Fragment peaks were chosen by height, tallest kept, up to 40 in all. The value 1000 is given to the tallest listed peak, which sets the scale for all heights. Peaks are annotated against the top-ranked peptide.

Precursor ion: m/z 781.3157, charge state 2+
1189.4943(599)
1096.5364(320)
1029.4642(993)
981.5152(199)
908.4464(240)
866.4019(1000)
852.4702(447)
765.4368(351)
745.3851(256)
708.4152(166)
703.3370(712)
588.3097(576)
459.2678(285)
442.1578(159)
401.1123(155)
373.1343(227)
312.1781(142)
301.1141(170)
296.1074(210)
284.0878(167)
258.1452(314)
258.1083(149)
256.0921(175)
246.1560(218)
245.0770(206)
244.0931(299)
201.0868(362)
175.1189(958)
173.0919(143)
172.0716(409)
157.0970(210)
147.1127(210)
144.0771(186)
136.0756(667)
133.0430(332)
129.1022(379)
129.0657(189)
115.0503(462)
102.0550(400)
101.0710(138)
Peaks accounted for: 102.06 [Imm-E]; 115.05 [b1+]; 133.04 [Imm-C(cam)]; 136.08 [Imm-Y]; 175.12 [y1+]; 244.09 [b2+]; 245.08 [internal DE]; 246.16 [y2+]; 373.13 [b3+]; 442.16 [internal YYD]; 459.27 [y4+]; 588.31 [y5+]; 703.34 [y6+]; 866.40 [y7+]; 1029.46 [y8+]; 1189.49 [y9+]
Best hit: (carb)-AEEC(cam)YYDENVAR
Reliability: 99%
Modified residues: carbamylation on the N-terminus and carbamidomethylation on C4
Molecular formula: C64H92N18O26S
Intensity explained: 59%
Bonds covered: 10 of 11
Protein match: Laminin subunit alpha-2 (LAMA2, P24043)
Neutral mass: 1560.617 Da

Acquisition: Organism(s): Homo sapiens. Conditions of this sample: clinical group: histologically normal; time: adult; material: adrenal gland; extract: basic reversed-phase peptide fractionation; method: basic reversed-phase fractionation, LTQ Orbitrap Velos; fraction: 31. Cleavage enzyme: trypsin. Dissociation method: HCD.